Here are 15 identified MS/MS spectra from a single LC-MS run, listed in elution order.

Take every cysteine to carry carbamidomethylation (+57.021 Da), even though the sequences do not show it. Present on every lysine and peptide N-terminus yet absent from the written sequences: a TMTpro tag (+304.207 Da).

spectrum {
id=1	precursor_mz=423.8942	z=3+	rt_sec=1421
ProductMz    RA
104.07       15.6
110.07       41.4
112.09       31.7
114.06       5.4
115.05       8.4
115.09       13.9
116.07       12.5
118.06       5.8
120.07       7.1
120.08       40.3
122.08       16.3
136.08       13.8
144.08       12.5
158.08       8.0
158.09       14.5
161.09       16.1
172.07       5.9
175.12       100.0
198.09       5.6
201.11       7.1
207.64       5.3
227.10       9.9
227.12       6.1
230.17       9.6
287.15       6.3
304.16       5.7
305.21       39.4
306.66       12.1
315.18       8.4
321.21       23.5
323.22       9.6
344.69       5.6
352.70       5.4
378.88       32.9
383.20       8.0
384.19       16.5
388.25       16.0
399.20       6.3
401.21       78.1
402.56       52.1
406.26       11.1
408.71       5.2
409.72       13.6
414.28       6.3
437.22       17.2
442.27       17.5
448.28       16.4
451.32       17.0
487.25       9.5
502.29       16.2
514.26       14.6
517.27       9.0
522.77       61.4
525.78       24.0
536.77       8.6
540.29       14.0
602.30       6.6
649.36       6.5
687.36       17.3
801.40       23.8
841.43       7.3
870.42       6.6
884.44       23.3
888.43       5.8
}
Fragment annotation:
175.12  y1 +R
304.16  y2 +E
401.21  y3 +P
201.11  y3++
352.70  y5++ +FR
409.72  y6++ +N
158.09  y1-NH3
383.20  y3-H2O
384.19  y3-NH3
540.29  y4-NH3
687.36  y5-NH3
801.40  y6-NH3
502.29  b2-CH4SO
649.36  b3-CH4SO
402.56  p-CH4SO+++
112.09  immonium R-NH3
120.08  immonium F
305.21  intact tag
Best match: M[+15.9949]NFRPER
Match probability: 0.99
Theoretical neutral mass: 1268.6620 Da
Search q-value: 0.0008

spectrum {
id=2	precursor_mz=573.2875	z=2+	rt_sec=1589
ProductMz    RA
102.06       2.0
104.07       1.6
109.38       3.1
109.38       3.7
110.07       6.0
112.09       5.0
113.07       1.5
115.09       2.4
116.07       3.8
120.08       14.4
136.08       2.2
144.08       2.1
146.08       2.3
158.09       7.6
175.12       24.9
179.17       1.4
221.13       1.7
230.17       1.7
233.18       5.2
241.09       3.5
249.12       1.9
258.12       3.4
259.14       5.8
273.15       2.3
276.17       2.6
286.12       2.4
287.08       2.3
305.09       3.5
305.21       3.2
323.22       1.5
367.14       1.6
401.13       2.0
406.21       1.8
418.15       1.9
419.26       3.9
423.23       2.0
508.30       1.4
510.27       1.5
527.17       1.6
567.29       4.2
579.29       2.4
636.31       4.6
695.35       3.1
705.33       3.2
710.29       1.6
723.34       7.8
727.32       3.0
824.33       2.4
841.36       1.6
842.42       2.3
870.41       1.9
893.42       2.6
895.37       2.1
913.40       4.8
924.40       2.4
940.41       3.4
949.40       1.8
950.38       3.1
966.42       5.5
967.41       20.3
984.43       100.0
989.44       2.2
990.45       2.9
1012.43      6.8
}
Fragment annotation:
175.12  y1 +R
276.17  y2 +T
423.23  y3 +F
510.27  y4 +S
567.29  y5 +G
727.32  y6 +C
419.26  b1 +N
579.29  b2 +C
636.31  b3 +G
723.34  b4 +S
870.41  b5 +F
158.09  y1-NH3
259.14  y2-NH3
406.21  y3-NH3
710.29  y6-NH3
705.33  b4-H2O
695.35  a4
287.08  int(CGS-H2O)
305.09  int(CGS)
112.09  immonium R-NH3
120.08  immonium F
305.21  intact tag
Best match: NCGSFTR
Match probability: 0.99
Theoretical neutral mass: 1144.5620 Da
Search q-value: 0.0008

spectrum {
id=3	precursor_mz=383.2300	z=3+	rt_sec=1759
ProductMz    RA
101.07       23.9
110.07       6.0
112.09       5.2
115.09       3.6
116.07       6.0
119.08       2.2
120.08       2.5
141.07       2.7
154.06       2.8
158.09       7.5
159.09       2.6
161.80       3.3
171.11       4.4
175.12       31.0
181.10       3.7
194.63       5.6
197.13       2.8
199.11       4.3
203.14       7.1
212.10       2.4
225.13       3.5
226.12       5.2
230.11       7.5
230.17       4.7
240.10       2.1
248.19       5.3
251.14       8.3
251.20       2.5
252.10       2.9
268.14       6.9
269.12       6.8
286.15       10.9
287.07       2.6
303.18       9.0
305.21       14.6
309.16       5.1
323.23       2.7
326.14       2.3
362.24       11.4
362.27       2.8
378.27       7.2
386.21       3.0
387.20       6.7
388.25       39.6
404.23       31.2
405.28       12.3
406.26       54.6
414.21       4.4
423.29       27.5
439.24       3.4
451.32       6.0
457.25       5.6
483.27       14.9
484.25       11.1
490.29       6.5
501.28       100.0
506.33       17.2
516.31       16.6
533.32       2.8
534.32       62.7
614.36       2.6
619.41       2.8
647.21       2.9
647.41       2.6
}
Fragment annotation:
175.12  y1 +R
303.18  y2 +Q
404.23  y3 +T
501.28  y4 +P
251.14  y4++
614.36  y5 +I
406.26  b1 +T
534.32  b2 +Q
647.41  b3 +I
158.09  y1-NH3
286.15  y2-NH3
386.21  y3-H2O
387.20  y3-NH3
483.27  y4-H2O
484.25  y4-NH3
516.31  b2-H2O
378.27  a1
506.33  a2
619.41  a3
171.11  int(PT-CO)
181.10  int(PT-H2O)
199.11  int(PT)
212.10  int(TQ-H2O)
230.11  int(TQ)
101.07  immonium Q
112.09  immonium R-NH3
305.21  intact tag
Best match: TQIPTQR
Match probability: 0.99
Theoretical neutral mass: 1146.6682 Da
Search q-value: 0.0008

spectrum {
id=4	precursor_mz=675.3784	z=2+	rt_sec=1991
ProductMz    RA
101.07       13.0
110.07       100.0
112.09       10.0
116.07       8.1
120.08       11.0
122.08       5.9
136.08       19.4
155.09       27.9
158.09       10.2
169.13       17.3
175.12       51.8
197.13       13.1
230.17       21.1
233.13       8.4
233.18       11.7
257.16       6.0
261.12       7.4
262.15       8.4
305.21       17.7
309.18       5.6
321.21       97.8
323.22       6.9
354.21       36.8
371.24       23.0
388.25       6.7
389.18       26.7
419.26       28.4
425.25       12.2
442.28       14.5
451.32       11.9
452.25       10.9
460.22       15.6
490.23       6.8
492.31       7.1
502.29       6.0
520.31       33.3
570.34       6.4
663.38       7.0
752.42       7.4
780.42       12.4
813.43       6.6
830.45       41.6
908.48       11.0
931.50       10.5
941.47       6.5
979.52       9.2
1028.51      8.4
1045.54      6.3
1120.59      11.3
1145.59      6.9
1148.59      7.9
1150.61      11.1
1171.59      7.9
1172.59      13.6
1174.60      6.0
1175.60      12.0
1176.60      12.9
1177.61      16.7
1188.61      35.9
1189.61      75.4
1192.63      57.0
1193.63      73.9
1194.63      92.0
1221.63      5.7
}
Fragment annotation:
175.12  y1 +R
371.24  y3 +PV
442.28  y4 +A
570.34  y5 +Q
830.45  y7 +PY
931.50  y8 +T
419.26  b1 +N
520.31  b2 +T
780.42  b4 +PY
908.48  b5 +Q
979.52  b6 +A
158.09  y1-NH3
257.16  y2-NH3
354.21  y3-NH3
425.25  y4-NH3
813.43  y7-NH3
502.29  b2-H2O
492.31  a2
752.42  a4
389.18  int(PYQ)
460.22  int(PYQA)
490.23  int(TPYQ)
101.07  immonium Q
112.09  immonium R-NH3
136.08  immonium Y
305.21  intact tag
Best match: NTPYQAPVR
Match probability: 0.99
Theoretical neutral mass: 1348.7424 Da
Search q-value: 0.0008

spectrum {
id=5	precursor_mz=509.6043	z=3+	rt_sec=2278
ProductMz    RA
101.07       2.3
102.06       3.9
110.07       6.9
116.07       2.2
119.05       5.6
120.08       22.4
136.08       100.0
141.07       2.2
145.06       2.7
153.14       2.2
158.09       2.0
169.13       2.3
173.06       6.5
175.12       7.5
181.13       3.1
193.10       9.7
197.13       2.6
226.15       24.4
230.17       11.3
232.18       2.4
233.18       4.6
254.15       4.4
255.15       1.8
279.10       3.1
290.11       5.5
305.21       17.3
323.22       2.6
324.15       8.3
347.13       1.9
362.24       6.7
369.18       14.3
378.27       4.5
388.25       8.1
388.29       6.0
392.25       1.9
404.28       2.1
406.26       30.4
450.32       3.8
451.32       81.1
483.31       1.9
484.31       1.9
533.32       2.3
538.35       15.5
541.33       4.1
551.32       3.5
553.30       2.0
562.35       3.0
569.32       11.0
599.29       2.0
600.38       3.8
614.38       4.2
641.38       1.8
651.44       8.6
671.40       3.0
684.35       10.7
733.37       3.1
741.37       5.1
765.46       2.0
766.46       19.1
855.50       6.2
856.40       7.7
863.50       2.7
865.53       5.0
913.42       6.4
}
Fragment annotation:
451.32  y1 +K
614.38  y2 +Y
671.40  y3 +G
406.26  b1 +T
569.32  b2 +Y
684.35  b3 +D
741.37  b4 +G
856.40  b5 +D
913.42  b6 +G
551.32  b2-H2O
378.27  a1
541.33  a2
145.06  int(DG-CO)
173.06  int(DG)
279.10  int(YD)
136.08  immonium Y
305.21  intact tag
Best match: TYDGDGYK
Match probability: 0.99
Theoretical neutral mass: 1525.7910 Da
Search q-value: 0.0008

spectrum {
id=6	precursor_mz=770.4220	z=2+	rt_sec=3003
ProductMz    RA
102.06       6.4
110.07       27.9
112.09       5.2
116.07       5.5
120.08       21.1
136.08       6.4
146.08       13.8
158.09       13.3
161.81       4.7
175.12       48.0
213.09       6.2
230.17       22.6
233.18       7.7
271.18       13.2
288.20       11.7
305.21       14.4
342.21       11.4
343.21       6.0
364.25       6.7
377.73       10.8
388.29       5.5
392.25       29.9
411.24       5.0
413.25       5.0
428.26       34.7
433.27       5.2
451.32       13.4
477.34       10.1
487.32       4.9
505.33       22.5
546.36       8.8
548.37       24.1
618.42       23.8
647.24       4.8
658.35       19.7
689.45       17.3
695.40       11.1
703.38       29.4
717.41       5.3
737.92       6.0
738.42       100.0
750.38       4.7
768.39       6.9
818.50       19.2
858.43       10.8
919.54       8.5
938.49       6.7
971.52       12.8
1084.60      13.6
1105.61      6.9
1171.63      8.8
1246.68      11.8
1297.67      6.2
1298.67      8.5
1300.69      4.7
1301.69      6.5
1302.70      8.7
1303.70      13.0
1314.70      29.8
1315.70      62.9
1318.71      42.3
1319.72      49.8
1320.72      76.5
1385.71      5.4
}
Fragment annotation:
175.12  y1 +R
288.20  y2 +L
392.25  b1 +S
505.33  b2 +I
618.42  b3 +L
689.45  b4 +A
818.50  b5 +E
919.54  b6 +T
1105.61  b8 +EG
158.09  y1-NH3
271.18  y2-NH3
428.26  y4-CH4SO
658.35  y6-CH4SO
858.43  y8-CH4SO
971.52  y9-CH4SO
1084.60  y10-CH4SO
487.32  b2-H2O
364.25  a1
477.34  a2
738.42  p-CH4SO++
102.06  immonium E
112.09  immonium R-NH3
305.21  intact tag
Best match: SILAETEGM[+15.9949]LR
Match probability: 0.99
Theoretical neutral mass: 1538.8299 Da
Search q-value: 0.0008

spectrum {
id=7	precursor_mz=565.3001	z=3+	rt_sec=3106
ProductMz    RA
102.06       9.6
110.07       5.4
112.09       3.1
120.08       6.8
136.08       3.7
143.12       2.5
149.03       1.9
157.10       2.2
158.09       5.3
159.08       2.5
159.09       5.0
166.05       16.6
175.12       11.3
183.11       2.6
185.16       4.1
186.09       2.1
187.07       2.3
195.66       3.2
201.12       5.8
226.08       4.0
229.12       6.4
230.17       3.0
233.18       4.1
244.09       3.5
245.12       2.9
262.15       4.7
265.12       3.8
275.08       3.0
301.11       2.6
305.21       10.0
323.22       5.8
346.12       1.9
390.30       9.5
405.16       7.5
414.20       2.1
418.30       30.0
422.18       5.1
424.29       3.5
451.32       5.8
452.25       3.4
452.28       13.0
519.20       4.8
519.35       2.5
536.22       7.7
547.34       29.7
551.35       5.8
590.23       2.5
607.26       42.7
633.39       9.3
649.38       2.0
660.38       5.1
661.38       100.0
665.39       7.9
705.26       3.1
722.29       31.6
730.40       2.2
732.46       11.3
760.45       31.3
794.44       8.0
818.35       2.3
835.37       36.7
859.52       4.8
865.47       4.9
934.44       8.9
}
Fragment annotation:
175.12  y1 +R
262.15  y2 +S
422.18  y3 +C
536.22  y4 +N
607.26  y5 +A
722.29  y6 +D
835.37  y7 +L
934.44  y8 +V
418.30  b1 +I
547.34  b2 +E
661.38  b3 +N
760.45  b4 +V
859.52  b5 +V
158.09  y1-NH3
245.12  y2-NH3
405.16  y3-NH3
519.20  y4-NH3
590.23  y5-NH3
705.26  y6-NH3
818.35  y7-NH3
390.30  a1
519.35  a2
633.39  a3
732.46  a4
159.08  int(DA-CO)
186.09  int(AN)
187.07  int(DA)
201.12  int(LD-CO)
226.08  int(EN-H2O)
229.12  int(LD)
244.09  int(EN)
275.08  int(NC)
301.11  int(DAN)
346.12  int(ANC)
414.20  int(LDAN)
102.06  immonium E
112.09  immonium R-NH3
305.21  intact tag
Best match: IENVVLDANCSR
Match probability: 0.99
Theoretical neutral mass: 1692.8790 Da
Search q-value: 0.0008

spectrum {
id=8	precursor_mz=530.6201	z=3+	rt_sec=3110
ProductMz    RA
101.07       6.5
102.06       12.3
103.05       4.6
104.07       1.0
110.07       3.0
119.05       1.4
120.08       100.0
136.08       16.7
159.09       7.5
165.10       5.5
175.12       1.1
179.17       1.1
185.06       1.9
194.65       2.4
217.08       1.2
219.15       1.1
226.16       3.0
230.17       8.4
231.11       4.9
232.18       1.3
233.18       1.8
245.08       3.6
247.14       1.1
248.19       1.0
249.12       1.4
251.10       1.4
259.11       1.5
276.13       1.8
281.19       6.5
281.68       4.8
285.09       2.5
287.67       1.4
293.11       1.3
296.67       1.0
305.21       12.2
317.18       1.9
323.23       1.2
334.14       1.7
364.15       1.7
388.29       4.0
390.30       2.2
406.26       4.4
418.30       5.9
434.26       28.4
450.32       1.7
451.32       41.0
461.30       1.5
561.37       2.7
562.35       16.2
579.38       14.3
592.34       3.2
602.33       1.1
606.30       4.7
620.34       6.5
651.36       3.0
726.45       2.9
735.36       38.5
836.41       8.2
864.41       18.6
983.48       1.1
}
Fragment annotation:
451.32  y1 +K
226.16  y1++
579.38  y2 +Q
726.45  y3 +F
434.26  b1 +E
620.34  b2 +W
735.36  b3 +D
864.41  b4 +E
562.35  y2-NH3
281.68  y2-NH3++
602.33  b2-H2O
406.26  a1
592.34  a2
836.41  a4
217.08  int(DE-CO)
245.08  int(DE)
276.13  int(FQ)
101.07  immonium Q
102.06  immonium E
120.08  immonium F
159.09  immonium W
305.21  intact tag
Best match: EWDEFQK
Match probability: 0.99
Theoretical neutral mass: 1588.8383 Da
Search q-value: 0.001

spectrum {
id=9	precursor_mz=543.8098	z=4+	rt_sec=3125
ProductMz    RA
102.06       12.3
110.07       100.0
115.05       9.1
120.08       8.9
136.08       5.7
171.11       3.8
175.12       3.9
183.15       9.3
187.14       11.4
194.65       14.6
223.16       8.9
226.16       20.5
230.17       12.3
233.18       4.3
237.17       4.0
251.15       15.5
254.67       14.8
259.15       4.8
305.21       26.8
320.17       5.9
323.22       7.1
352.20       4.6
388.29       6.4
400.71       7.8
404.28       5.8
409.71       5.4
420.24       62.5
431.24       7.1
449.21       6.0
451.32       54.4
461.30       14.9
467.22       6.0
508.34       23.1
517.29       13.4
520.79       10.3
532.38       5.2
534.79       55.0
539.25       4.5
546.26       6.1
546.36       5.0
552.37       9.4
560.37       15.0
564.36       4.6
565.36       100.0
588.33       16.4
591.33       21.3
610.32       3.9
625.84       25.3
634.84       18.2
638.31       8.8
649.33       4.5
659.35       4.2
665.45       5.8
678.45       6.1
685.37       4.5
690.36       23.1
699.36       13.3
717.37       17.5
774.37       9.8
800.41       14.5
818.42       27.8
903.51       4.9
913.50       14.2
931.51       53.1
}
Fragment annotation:
451.32  y1 +K
226.16  y1++
508.34  y2 +G
254.67  y2++
565.36  y3 +G
678.45  y4 +L
420.24  b1 +D
517.29  b2 +P
588.33  b3 +A
717.37  b4 +E
818.42  b5 +T
931.51  b6 +L
534.79  b7++ +H
591.33  b8++ +L
634.84  b9++ +S
699.36  b10++ +E
800.41  b5-H2O
913.50  b6-H2O
625.84  b9-H2O++
690.36  b10-H2O++
903.51  a6
115.05  int(GG)
171.11  int(LG)
223.16  int(LH-CO)
251.15  int(LH)
352.20  int(TLH)
467.22  int(HLSE)
649.33  int(PAETLH)
102.06  immonium E
110.07  immonium H
305.21  intact tag
Best match: DPAETLHLSEPLGGK
Match probability: 0.99
Theoretical neutral mass: 2171.2083 Da
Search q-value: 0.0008

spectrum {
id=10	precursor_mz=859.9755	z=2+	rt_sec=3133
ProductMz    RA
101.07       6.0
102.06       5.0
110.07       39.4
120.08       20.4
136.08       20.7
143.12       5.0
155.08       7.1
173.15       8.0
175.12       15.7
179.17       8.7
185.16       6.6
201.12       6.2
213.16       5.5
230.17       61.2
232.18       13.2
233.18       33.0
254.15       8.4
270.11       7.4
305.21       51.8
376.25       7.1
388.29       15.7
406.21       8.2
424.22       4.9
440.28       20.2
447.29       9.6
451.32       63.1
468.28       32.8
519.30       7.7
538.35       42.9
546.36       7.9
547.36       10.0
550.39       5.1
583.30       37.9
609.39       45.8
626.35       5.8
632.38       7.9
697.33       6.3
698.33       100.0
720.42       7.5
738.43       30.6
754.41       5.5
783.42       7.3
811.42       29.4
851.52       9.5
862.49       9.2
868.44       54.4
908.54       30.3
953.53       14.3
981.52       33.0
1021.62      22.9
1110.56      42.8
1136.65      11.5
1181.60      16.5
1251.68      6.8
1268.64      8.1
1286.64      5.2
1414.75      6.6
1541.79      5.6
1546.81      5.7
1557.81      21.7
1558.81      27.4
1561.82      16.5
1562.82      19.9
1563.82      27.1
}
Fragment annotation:
451.32  y1 +K
538.35  y2 +S
609.39  y3 +A
738.43  y4 +E
851.52  y5 +L
908.54  y6 +G
1021.62  y7 +L
1136.65  y8 +D
1251.68  y9 +D
626.35  y9++
468.28  b1 +Y
583.30  b2 +D
698.33  b3 +D
811.42  b4 +L
868.44  b5 +G
981.52  b6 +L
1110.56  b7 +E
1181.60  b8 +A
1268.64  b9 +S
720.42  y4-H2O
440.28  a1
783.42  a4
953.53  a6
102.06  immonium E
136.08  immonium Y
305.21  intact tag
Best match: YDDLGLEASK
Match probability: 0.99
Theoretical neutral mass: 1717.9384 Da
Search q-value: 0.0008

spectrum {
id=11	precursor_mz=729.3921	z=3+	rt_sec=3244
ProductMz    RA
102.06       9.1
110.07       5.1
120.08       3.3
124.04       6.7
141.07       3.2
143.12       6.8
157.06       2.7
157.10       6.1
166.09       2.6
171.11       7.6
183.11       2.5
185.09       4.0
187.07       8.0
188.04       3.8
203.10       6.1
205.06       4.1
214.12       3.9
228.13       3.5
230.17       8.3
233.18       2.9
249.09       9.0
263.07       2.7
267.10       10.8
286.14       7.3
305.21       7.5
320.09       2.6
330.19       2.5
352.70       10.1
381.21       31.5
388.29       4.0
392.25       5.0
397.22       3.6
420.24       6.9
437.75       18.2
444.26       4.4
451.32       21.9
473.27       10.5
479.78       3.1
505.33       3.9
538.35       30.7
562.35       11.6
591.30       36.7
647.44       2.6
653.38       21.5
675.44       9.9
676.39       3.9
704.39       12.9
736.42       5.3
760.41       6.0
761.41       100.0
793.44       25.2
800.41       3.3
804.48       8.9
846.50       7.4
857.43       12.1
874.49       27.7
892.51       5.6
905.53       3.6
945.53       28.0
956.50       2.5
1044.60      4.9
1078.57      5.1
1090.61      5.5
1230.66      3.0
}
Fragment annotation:
451.32  y1 +K
538.35  y2 +S
653.38  y3 +D
800.41  y4 +M[+15.9949]
857.43  y5 +G
956.50  y6 +V
420.24  b1 +D
591.30  b3 +GN
704.39  b4 +L
761.41  b5 +G
874.49  b6 +L
945.53  b7 +A
1044.60  b8 +V
1230.66  b10 +GE
736.42  y4-CH4SO
793.44  y5-CH4SO
892.51  y6-CH4SO
1078.57  y8-CH4SO
392.25  a1
676.39  a4
846.50  a6
143.12  int(LG-CO)
157.10  int(VG)
171.11  int(LG)
187.07  int(GE)
205.06  int(GM[+15.9949])
228.13  int(NL)
263.07  int(M[+15.9949]D)
286.14  int(VGE)
320.09  int(GM[+15.9949]D)
102.06  immonium E
305.21  intact tag
Best match: DGNLGLAVGEVGM[+15.9949]DSK
Match probability: 0.99
Theoretical neutral mass: 2185.1546 Da
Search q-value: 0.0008

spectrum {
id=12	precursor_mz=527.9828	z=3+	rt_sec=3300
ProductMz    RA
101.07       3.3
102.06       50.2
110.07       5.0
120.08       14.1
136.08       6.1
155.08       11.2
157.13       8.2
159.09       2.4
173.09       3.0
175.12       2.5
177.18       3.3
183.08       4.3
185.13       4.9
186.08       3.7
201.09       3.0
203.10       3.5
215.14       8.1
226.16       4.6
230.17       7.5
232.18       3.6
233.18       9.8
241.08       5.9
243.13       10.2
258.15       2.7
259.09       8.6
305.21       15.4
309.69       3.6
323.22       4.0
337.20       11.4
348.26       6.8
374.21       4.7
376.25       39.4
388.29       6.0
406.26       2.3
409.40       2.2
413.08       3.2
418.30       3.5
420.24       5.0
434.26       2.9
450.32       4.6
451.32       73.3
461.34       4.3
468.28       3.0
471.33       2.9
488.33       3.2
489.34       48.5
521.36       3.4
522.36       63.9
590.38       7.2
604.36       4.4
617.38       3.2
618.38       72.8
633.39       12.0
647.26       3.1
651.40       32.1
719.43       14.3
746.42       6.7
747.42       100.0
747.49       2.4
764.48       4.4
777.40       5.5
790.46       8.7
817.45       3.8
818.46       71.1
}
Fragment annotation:
451.32  y1 +K
226.16  y1++
522.36  y2 +A
651.40  y3 +E
764.48  y4 +L
376.25  b1 +A
489.34  b2 +L
618.38  b3 +E
747.42  b4 +E
818.46  b5 +A
633.39  y3-H2O
471.33  b2-H2O
348.26  a1
461.34  a2
590.38  a3
719.43  a4
790.46  a5
157.13  int(AL-CO)
173.09  int(EA-CO)
183.08  int(EA-H2O)
185.13  int(AL)
201.09  int(EA)
215.14  int(LE-CO)
241.08  int(EE-H2O)
243.13  int(LE)
259.09  int(EE)
102.06  immonium E
305.21  intact tag
Best match: ALEEALEAK
Match probability: 0.99
Theoretical neutral mass: 1580.9271 Da
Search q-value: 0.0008

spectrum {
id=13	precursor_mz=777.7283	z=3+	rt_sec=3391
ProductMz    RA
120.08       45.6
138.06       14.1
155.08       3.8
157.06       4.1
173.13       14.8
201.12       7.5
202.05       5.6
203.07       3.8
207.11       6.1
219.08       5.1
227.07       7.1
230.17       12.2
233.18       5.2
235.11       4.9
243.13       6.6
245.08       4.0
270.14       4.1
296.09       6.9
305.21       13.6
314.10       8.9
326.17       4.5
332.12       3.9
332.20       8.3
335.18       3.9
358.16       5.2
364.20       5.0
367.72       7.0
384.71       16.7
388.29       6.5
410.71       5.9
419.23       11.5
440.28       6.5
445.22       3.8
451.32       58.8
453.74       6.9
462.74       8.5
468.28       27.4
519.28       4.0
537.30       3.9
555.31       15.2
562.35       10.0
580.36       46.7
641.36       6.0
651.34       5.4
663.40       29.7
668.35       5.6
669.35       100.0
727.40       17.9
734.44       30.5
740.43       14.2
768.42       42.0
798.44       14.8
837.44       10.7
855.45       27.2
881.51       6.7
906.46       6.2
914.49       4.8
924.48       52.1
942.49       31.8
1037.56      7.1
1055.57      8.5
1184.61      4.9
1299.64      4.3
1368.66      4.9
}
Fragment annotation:
451.32  y1 +K
580.36  y2 +E
727.40  y3 +M[+15.9949]
364.20  y3++
798.44  y4 +A
468.28  b1 +Y
555.31  b2 +S
669.35  b3 +N
768.42  b4 +V
855.45  b5 +S
942.49  b6 +S
1055.57  b7 +I
1184.61  b8 +E
1299.64  b9 +D
562.35  y2-H2O
663.40  y3-CH4SO
332.20  y3-CH4SO++
734.44  y4-CH4SO
881.51  y5-CH4SO
537.30  b2-H2O
651.34  b3-H2O
837.44  b5-H2O
924.48  b6-H2O
1037.56  b7-H2O
1368.66  b10-H2O
440.28  a1
641.36  a3
740.43  a4
914.49  a6
173.13  int(SI-CO)
201.12  int(SI)
203.07  int(DS)
207.11  int(SF-CO)
219.08  int(AM[+15.9949])
227.07  int(ED-H2O)
235.11  int(SF)
243.13  int(IE)
245.08  int(ED)
358.16  int(IED)
120.08  immonium F
305.21  intact tag
Best match: YSNVSSIEDSFAM[+15.9949]EK
Match probability: 0.99
Theoretical neutral mass: 2330.1597 Da
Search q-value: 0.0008

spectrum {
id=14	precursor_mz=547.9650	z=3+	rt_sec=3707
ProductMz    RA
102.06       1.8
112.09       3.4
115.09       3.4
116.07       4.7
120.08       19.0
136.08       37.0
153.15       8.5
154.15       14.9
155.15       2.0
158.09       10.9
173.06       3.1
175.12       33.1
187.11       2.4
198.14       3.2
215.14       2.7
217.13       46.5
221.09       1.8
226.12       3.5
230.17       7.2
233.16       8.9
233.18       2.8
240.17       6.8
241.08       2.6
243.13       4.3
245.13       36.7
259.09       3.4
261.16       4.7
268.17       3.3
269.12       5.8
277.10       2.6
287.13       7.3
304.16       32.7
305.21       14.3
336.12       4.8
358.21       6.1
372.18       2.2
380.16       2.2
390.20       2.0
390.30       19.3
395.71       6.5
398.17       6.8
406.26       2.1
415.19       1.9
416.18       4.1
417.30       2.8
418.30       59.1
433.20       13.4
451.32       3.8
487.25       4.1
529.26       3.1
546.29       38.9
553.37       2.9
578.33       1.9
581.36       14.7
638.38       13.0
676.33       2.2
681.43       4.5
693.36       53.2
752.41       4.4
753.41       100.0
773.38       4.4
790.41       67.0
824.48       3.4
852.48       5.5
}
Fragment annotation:
175.12  y1 +R
304.16  y2 +E
433.20  y3 +E
546.29  y4 +I
693.36  y5 +F
790.41  y6 +P
395.71  y6++
418.30  b1 +L
581.36  b2 +Y
638.38  b3 +G
753.41  b4 +D
852.48  b5 +V
158.09  y1-NH3
287.13  y2-NH3
415.19  y3-H2O
416.18  y3-NH3
529.26  y4-NH3
676.33  y5-NH3
773.38  y6-NH3
390.30  a1
553.37  a2
824.48  a5
173.06  int(GD)
215.14  int(IE-CO)
217.13  int(PF-CO)
221.09  int(YG)
233.16  int(FI-CO)
241.08  int(EE-H2O)
243.13  int(IE)
245.13  int(PF)
259.09  int(EE)
261.16  int(FI)
336.12  int(YGD)
358.21  int(PFI)
372.18  int(IEE)
390.20  int(FIE)
487.25  int(PFIE)
102.06  immonium E
112.09  immonium R-NH3
120.08  immonium F
136.08  immonium Y
305.21  intact tag
Best match: LYGDVPFIEER
Match probability: 0.99
Theoretical neutral mass: 1640.8735 Da
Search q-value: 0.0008

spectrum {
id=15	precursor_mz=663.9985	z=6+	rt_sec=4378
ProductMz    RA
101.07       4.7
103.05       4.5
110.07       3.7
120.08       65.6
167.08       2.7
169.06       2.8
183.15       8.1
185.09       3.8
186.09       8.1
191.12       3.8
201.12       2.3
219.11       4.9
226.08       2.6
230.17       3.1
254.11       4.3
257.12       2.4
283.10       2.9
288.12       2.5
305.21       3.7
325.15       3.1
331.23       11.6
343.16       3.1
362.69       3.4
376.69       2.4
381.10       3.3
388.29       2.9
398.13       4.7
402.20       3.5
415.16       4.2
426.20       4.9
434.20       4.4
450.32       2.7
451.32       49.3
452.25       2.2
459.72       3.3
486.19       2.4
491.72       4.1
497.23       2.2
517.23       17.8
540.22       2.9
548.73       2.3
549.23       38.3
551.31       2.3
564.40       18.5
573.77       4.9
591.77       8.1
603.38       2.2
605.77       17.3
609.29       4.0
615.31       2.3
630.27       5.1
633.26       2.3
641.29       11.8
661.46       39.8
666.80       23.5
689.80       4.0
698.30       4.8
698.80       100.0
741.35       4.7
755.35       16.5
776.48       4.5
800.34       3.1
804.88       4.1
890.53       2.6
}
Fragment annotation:
451.32  y1 +K
564.40  y2 +L
661.46  y3 +P
331.23  y3++
776.48  y4 +D
890.53  y5 +N
452.25  b1 +M[+15.9949]
615.31  b2 +Y
376.69  b3++ +H
434.20  b4++ +D
491.72  b5++ +D
549.23  b6++ +D
605.77  b7++ +L
641.29  b8++ +A
698.80  b9++ +D
755.35  b10++ +L
804.88  b11++ +V
551.31  b2-CH4SO
540.22  b6-H2O++
689.80  b9-H2O++
167.08  int(PS-H2O)
185.09  int(PS)
186.09  int(GQ)
191.12  int(FA-CO)
201.12  int(SI)
219.11  int(FA)
257.12  int(AGQ)
288.12  int(TAD)
343.16  int(PSSA)
415.16  int(GQND)
101.07  immonium Q
110.07  immonium H
120.08  immonium F
305.21  intact tag
Best match: M[+15.9949]YHDDDLADLVFPSSATADTSIFAGQNDPLK
Match probability: 0.99
Theoretical neutral mass: 3977.9490 Da
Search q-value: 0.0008

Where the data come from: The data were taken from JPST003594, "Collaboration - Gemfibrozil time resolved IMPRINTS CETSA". organism=Homo sapiens. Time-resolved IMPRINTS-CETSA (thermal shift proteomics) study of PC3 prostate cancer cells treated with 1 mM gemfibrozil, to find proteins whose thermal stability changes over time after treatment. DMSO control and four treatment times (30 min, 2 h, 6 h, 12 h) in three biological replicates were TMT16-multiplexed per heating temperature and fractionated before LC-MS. Sample conditions: strain: PC3; fraction: 7. The protein sample was treated with trypsin for digestion. Setup: Q Exactive, HCD.